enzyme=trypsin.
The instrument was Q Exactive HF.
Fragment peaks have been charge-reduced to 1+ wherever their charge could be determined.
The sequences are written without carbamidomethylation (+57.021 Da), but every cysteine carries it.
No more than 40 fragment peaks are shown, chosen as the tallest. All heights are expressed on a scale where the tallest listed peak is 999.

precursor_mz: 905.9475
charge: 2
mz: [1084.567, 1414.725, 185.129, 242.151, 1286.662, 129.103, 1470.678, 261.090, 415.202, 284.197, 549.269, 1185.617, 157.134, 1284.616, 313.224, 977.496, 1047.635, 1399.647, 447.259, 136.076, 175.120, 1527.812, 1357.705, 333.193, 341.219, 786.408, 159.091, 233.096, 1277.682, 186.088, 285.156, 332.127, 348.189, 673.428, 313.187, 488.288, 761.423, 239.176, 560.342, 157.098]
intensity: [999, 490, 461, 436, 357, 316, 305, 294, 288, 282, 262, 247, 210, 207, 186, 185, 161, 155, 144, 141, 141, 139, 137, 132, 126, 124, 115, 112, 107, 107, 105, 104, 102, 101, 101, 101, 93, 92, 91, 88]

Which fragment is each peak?
y2 +WK 333.19; y4 +SE 549.27; y6 +LV 761.42; y8 +TD 977.50; y11 +GSY 1284.62; y12 +D 1399.65; y13 +A 1470.68; b2 +AL 185.13; b3 +G 242.15; b4 +V 341.22; y1-H2O 129.10; a2 157.13; a4 313.22; Y immonium 136.08; W immonium 159.09

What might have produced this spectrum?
{"ALGVADGSYTDLVSEWK": 0.99}